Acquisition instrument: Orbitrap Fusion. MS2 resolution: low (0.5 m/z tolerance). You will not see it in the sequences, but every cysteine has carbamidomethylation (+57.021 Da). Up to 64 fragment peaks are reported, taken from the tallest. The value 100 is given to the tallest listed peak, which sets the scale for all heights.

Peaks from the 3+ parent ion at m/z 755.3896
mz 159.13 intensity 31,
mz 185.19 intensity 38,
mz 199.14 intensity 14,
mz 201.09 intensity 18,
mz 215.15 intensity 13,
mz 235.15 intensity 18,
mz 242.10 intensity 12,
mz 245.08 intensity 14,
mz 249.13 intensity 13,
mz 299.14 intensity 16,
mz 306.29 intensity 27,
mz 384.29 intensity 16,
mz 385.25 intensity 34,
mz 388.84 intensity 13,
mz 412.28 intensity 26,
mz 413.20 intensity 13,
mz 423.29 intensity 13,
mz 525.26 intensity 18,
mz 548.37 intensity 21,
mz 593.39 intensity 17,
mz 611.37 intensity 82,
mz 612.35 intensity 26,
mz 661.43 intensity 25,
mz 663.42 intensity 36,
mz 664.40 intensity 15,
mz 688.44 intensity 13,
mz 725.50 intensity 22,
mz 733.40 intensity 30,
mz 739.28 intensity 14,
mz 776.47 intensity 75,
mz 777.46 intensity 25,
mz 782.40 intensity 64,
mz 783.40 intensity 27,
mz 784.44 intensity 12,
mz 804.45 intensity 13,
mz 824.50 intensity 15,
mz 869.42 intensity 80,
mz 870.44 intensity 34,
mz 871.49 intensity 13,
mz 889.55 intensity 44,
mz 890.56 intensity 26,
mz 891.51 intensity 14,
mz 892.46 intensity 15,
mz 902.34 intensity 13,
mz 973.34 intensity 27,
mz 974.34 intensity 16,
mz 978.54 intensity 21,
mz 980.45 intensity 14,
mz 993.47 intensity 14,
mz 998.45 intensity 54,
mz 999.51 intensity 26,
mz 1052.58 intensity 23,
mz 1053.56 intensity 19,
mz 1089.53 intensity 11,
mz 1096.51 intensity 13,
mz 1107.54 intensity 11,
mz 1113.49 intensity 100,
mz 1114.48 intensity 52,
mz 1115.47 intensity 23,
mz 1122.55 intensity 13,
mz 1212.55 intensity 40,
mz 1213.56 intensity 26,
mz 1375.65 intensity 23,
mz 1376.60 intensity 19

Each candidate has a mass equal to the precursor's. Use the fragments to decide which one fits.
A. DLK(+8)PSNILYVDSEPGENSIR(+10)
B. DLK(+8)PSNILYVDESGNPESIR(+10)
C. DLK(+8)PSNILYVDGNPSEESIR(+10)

Answer: B, DLK(+8)PSNILYVDESGNPESIR(+10).

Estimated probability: 99%
Ions assigned:
1113.49  y10
611.37  y5
869.42  y8
776.47  b7
782.40  y7
998.45  y9
1114.48  y10 13C
889.55  b8
1212.55  y11
185.19  y1
663.42  b6
385.25  y3
870.44  y8 13C
783.40  y7 13C
306.29  y5++
999.51  y9 13C
1213.56  y11 13C
890.56  b8 13C
612.35  y5 13C
777.46  b7 13C
1375.65  y12
1052.58  b9
725.50  y6
548.37  y10-H2O++
1376.60  y12 13C
1053.56  b9 13C
201.09  a2
593.39  y5-H2O
664.40  b6 13C
980.45  y9-H2O
688.44  y12++
902.34  y16++
388.84  b7++
1096.51  y10-NH3